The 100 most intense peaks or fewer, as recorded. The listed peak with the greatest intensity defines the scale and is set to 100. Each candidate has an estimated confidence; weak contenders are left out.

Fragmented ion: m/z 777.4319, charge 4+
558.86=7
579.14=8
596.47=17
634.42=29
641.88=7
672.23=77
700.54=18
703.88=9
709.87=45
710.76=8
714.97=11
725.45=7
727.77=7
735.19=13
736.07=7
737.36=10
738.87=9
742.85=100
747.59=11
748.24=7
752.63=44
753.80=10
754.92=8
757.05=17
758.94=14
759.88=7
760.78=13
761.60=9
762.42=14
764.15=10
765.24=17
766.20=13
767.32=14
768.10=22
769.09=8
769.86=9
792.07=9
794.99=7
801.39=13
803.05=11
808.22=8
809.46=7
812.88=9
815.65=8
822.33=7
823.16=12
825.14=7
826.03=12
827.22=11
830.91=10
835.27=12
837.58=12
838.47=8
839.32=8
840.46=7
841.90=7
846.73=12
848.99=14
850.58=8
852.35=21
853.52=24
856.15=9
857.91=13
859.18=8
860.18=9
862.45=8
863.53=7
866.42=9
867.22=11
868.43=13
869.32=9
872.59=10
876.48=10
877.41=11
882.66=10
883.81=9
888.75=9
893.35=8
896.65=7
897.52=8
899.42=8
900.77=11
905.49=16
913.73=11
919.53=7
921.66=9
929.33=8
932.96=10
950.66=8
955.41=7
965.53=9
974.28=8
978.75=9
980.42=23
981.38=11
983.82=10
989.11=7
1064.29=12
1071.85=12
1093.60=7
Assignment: (+229.16)-NNPPTIVHDK(+229.16)VLNLIQSWADAFR
P(correct): 98%
Modifications: a TMT 6/10/11-plex tag on the N-terminus and a TMT 6/10/11-plex tag on K10
Error: -4.6 ppm
Protein: Target of myb1 homolog (Chicken), isoform CRA_a (Tom1, A6JY95)
Protein positions: 107-129
Observed mass: 3105.698 Da
Peak assignments: 672.23: b14³⁺, 709.87: b15³⁺, 752.63: b16³⁺, 980.42: y8, 852.35: y7, 765.24: y6, 1064.29: b15²⁺, 981.38: y8 13C, 965.53: b7, 866.42: b6, 579.14: y5, 1093.60: y9

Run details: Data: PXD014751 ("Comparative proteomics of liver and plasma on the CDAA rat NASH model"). This sample is of Rattus norvegicus origin. The sample: strain: Han Wistar (RjHan:WI); time: 12 weeks on diet; diet: CDAA and CSAA animals mixed in one TMT plex. The proteins had been digested by trypsin. Instrument: Orbitrap Fusion Lumos (fragmentation by CID). Low-resolution MS/MS; allow 0.5 m/z on fragment masses.